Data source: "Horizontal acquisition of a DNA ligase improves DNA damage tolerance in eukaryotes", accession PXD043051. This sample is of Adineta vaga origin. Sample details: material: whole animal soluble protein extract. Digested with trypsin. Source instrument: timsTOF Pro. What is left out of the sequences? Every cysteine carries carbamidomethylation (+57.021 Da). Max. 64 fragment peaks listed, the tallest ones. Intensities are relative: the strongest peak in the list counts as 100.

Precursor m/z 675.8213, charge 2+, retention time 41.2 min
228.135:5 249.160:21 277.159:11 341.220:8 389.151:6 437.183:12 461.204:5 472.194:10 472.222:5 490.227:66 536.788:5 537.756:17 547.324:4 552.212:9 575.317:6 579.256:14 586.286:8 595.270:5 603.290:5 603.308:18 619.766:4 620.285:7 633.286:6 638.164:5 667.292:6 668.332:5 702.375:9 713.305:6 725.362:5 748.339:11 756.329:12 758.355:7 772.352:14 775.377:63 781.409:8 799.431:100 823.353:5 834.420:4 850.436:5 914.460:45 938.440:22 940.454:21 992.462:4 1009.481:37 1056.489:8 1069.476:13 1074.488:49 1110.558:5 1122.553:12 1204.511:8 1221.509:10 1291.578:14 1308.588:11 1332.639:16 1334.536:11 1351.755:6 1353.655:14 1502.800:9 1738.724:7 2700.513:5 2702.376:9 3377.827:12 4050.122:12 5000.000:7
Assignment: YLCDPVIGDNGK
Estimated confidence: toss-up, 50%
Lower-ranked matches: YICDPVIGDNGK (toss-up, 50%)
Ion assignments, assuming the first: {"249.160": "a2+", "277.159": "b2+", "389.151": "int. LCD", "437.183": "b3+", "472.222": "y5-H2O+", "490.227": "y5+", "537.756": "y10++", "552.212": "b4+", "586.286": "y6-NH3+", "603.308": "y6+", "702.375": "y7+", "748.339": "b6+", "781.409": "y8-H2O+", "799.431": "y8+", "914.460": "y9+", "1056.489": "y10-H2O+", "1074.488": "y10+", "1204.511": "b11+"}